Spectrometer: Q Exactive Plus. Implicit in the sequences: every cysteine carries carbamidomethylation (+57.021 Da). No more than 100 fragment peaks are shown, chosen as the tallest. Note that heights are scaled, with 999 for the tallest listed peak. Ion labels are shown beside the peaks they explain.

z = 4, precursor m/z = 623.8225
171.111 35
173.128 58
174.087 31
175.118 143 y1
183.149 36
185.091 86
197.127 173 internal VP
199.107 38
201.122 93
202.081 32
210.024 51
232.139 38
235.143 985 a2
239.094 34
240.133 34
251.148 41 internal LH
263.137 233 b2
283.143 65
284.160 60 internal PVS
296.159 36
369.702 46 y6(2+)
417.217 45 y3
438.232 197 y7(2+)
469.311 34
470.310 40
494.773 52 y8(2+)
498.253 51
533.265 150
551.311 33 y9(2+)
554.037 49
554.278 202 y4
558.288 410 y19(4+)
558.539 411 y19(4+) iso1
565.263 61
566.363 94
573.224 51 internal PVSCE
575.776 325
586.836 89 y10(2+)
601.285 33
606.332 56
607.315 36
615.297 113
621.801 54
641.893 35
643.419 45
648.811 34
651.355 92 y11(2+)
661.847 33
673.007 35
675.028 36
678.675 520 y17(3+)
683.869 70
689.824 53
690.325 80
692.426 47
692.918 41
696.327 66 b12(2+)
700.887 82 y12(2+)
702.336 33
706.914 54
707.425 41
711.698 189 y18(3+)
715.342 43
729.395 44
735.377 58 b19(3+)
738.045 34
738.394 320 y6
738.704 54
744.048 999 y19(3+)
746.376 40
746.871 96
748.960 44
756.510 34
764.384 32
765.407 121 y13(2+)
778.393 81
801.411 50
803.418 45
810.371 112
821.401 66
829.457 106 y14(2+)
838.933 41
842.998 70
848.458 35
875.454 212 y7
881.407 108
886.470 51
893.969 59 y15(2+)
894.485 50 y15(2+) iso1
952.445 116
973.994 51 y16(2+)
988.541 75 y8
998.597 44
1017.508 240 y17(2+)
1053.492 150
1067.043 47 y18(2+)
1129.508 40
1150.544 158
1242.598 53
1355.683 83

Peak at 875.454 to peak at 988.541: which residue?
Subtraction gives 113.087, which matches the residue mass of leucine or isoleucine (L/I) (113.084).

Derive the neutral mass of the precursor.
Neutral mass: 2491.261 Da; formula: (m/z − 1.00728) × 4.

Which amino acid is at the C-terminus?
Arginine, written R.

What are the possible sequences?
YVPVSCEKEVEALLHLAHQNR [99%]